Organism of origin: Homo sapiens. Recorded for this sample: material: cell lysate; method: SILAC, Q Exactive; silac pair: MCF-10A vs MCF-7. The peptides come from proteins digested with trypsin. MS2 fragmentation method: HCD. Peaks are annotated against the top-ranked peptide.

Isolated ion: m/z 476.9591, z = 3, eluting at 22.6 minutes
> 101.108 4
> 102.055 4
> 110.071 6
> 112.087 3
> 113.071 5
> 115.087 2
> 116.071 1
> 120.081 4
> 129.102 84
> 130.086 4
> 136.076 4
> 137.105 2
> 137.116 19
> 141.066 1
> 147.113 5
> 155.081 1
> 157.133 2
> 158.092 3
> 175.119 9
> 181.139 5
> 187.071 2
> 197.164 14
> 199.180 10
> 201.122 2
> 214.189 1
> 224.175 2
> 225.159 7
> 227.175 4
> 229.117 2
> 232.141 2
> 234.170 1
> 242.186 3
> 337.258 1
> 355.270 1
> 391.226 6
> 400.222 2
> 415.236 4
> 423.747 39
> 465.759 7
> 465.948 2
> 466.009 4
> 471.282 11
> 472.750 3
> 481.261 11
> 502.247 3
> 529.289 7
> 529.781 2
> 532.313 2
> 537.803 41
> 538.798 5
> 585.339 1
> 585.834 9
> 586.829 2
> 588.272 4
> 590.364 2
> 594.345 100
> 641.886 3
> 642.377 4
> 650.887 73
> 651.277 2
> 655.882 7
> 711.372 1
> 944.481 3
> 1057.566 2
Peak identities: y11²⁺ = 594.345, y12²⁺ = 650.887, y10²⁺ = 537.803, y8²⁺ = 423.747, y9²⁺ = 481.261, p-NH3³⁺ = 471.282, internal LI-CO = 199.180, y1 = 175.119, y11-NH3²⁺ = 585.834, b2-NH3 = 225.159, y10-NH3²⁺ = 529.289, y12-NH3²⁺ = 642.377, y8-NH3²⁺ = 415.236, internal LI = 227.175, a1 = 101.108, b2 = 242.186, y1-NH3 = 158.092, y9-NH3²⁺ = 472.750, y12-H2O²⁺ = 641.886, immonium R-NH3 = 112.087, y9-NH3 = 944.481, internal LD-CO = 201.122, b2-H2O = 224.175, b11-H2O²⁺ = 590.364, y2 = 232.141, y10-NH3 = 1057.566, internal LD = 229.117, y11-H2O²⁺ = 585.339, b3-H2O = 337.258, b3 = 355.270, a2 = 214.189
Proposed sequence: KLILDSARATKGR 99%
PTMs: none
Elemental formula: C61H113N21O18
Calculated monoisotopic mass: 1427.8572 Da
Precursor error: -1.2 ppm
Backbone bonds with an ion: 7 of 12
Protein's organism: Homo sapiens
Observed mass: 1427.855 Da